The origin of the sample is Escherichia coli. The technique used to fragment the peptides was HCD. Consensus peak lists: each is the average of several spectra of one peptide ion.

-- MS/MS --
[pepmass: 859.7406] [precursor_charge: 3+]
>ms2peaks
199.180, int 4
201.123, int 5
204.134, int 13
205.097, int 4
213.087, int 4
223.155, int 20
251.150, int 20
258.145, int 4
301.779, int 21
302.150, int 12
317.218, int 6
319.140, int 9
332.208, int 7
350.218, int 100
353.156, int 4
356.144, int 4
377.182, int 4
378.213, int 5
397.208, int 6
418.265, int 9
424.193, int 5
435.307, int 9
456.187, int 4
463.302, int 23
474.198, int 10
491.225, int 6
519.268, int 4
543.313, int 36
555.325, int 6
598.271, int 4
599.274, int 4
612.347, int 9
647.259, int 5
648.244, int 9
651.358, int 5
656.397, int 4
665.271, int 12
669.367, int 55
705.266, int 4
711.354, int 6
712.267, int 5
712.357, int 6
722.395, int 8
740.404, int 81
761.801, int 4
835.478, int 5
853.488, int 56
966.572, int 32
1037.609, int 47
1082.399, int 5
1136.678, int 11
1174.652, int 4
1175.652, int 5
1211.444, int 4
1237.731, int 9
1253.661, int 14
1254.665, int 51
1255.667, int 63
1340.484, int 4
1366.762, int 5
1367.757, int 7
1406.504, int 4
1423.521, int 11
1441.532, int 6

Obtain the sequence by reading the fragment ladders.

The precursor's neutral mass is 2576.200 Da, given m/z 859.7406 and charge 3+.

y ladder, starting at 19.018 for water plus a proton, read from the C-terminus:
y2 204.134: +185.116 = a gap that may be G + K (this step gives no order)
y3 317.218: +113.084 = L/I
y4 418.265: +101.047 = T
y5 555.325: +137.060 = H
y6 612.347: +57.022 = G
y7 669.367: +57.020 = G
y8 740.404: +71.037 = A
y9 853.488: +113.084 = L/I
y10 966.572: +113.084 = L/I
y11 1037.609: +71.037 = A
y12 1136.678: +99.069 = V
y13 1237.731: +101.053 = T
y14 1366.762: +129.031 = E
From: last y ion; to: whole peptide (MH+); difference: 1210.45 = unidentified residues

Start at 1.007 (a proton) and follow the b series from the N-terminus:
b? 377.182: +376.175 = unidentified residues
b? 491.225: +114.043 = N
b? 665.271: +174.046 = a gap that may be A + C, or S + S (this step gives no order)
b? 1082.399: +417.128 = unidentified residues
b? 1211.444: +129.045 = E
b? 1340.484: +129.040 = E
b? 1441.532: +101.048 = T

The steps fix <gap 376.175>N<gap 174.046><gap 417.128>EETVALLAGGHTL<gap 185.116>, where a mass stands for residues that they leave open. L = Leu or Ile.

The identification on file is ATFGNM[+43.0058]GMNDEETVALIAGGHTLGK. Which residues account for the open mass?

376.175 Da is ATFG, whose residues add up to 376.175.
174.046 Da is M[+43.0058], whose residues add up to 174.046.
417.128 Da is GMND, whose residues add up to 417.132.
185.116 Da is GK, whose residues add up to 185.116.
The peptide's calculated mass is 2576.200 Da.

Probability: 99%
Fragment annotation: y2 at 204.134; y3 at 317.218; y4 at 418.265; y5 at 555.325; y6 at 612.347; y7 at 669.367; y8 at 740.404; y9 at 853.488; y10 at 966.572; y11 at 1037.609; y12 at 1136.678; y13 at 1237.731; y14 at 1366.762; b4 at 377.182; b5 at 491.225; b6 at 665.271; b10 at 1082.399; b11 at 1211.444; b12 at 1340.484; b13 at 1441.532; y4-17^2 at 201.123; y7-18 at 651.358; y8-18 at 722.395; y9-18 at 835.478; b3-18 at 302.150; b5-17 at 474.198; b6-18 at 647.259; b6-17 at 648.244; b7-17 at 705.266; b13-18 at 1423.521; internal-FG at 205.097; internal-FGN at 319.140; internal-GGHT at 353.156; y14 iso1 at 1367.757